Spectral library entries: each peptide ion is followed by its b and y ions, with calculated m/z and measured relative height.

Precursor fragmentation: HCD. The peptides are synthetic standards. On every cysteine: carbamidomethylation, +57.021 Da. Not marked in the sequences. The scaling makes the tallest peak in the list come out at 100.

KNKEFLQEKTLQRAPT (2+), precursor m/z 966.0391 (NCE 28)
> 217.118 → 27.3 [y2]
> 243.145 → 22.9 [b2]
> 371.240 → 23.4 [b3]
> 444.257 → 31.8 [y4]
> 572.315 → 22.1 [y5]
> 685.399 → 25.2 [y6]
> 716.401 → 16.1 [y12^2+]
> 760.435 → 40.4 [b6]
> 786.447 → 54.3 [y7]
> 822.465 → 42.8 [b13^2+]
> 844.970 → 58.4 [y14^2+]
> 857.984 → 100.0 [b14^2+]
> 888.494 → 22.6 [b7]
> 901.992 → 41.3 [y15^2+]
> 906.510 → 29.4 [b15^2+]
> 914.542 → 47.0 [y8]
> 1017.536 → 23.4 [b8]
> 1043.584 → 29.4 [y9]
> 1145.631 → 15.2 [b9]
> 1171.643 → 58.3 [y10]
> 1284.727 → 40.5 [y11]
> 1431.795 → 53.2 [y12]

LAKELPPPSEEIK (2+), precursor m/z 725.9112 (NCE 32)
> 147.113 → 6.2 [y1]
> 185.128 → 1.6 [b2]
> 260.197 → 2.2 [y2]
> 313.223 → 4.4 [b3]
> 442.266 → 25.2 [b4]
> 555.350 → 25.6 [b5]
> 633.851 → 6.9 [y11^2+]
> 669.369 → 1.6 [y12^2+]
> 702.367 → 5.9 [y6]
> 799.420 → 23.5 [y7]
> 896.472 → 100.0 [y8]
> 1009.556 → 14.3 [y9]
> 1138.599 → 7.5 [y10]

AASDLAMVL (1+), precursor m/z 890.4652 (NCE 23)
> 458.225 → 21.3 [b5]
> 529.262 → 35.1 [b6]
> 660.302 → 83.7 [b7]
> 759.371 → 100.0 [b8]

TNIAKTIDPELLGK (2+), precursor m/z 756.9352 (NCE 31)
> 147.113 → 12.0 [y1]
> 204.134 → 39.3 [y2]
> 216.098 → 89.5 [b2]
> 317.218 → 30.4 [y3]
> 329.182 → 57.6 [b3]
> 400.219 → 23.2 [b4]
> 430.302 → 15.4 [y4]
> 477.766 → 1.5 [b9^2+]
> 528.314 → 8.5 [b5]
> 542.288 → 10.7 [b10^2+]
> 557.329 → 8.0 [y10^2+]
> 592.848 → 8.1 [y11^2+]
> 598.830 → 3.6 [b11^2+]
> 629.362 → 13.2 [b6]
> 649.390 → 10.5 [y12^2+]
> 656.398 → 100.0 [y6]
> 706.411 → 4.8 [y13^2+]
> 742.446 → 6.3 [b7]
> 771.425 → 15.0 [y7]
> 857.473 → 36.2 [b8]
> 884.509 → 14.5 [y8]
> 985.556 → 44.9 [y9]
> 1083.568 → 14.8 [b10]
> 1113.651 → 25.5 [y10]
> 1184.688 → 24.7 [y11]
> 1196.652 → 10.3 [b11]
> 1297.773 → 3.3 [y12]
> 1309.736 → 6.2 [b12]